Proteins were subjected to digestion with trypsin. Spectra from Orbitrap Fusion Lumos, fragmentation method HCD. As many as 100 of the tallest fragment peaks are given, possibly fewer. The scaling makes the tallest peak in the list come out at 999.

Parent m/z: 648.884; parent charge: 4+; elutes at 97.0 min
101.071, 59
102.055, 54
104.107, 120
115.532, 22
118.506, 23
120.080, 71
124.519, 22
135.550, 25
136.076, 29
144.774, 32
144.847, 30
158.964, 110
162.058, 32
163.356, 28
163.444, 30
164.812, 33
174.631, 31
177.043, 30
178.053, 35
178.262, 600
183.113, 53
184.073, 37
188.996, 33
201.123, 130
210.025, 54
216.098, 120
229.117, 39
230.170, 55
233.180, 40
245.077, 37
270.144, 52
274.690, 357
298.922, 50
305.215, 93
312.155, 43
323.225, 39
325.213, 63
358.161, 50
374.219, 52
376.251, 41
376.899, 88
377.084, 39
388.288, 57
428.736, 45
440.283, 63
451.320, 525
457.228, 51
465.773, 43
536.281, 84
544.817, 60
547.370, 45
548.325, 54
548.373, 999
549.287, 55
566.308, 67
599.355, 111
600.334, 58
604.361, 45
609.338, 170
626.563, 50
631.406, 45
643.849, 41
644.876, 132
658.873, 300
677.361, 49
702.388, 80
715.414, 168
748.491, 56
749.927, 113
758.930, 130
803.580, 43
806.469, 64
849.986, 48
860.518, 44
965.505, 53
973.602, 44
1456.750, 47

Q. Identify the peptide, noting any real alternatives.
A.
1. AK(tmtpro)NEILDEVISLSQVTPK(tmtpro), probability 0.99

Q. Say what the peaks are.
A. 101.071 immonium Q; 102.055 immonium E; 183.113 int(IS-H2O); 201.123 int(IS); 216.098 int(SQ); 229.117 int(LD); 245.077 int(DE); 274.690 y2++; 305.215 intact tag; 325.213 y3++; 358.161 int(LDE); 374.219 b4++; 451.320 y1; 457.228 int(LDEV); 544.817 b7++; 548.373 y2; 600.334 b8-H2O++; 609.338 b8++; 631.406 y3-H2O; 658.873 b9++; 715.414 b10++; 748.491 y4; 749.927 b11-H2O++; 758.930 b11++; 806.469 b12-H2O++; 849.986 b13-H2O++; 860.518 b5; 973.602 b6

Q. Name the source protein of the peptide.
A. Dynamin-like GTPase OPA1, mitochondrial (Opa1, P58281), residues 597 to 614 (shared; other genes: 1).

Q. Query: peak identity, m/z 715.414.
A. At m/z 715.414: b10++, corresponding to the first 10 residues (AKNEILDEVI), charge 2+.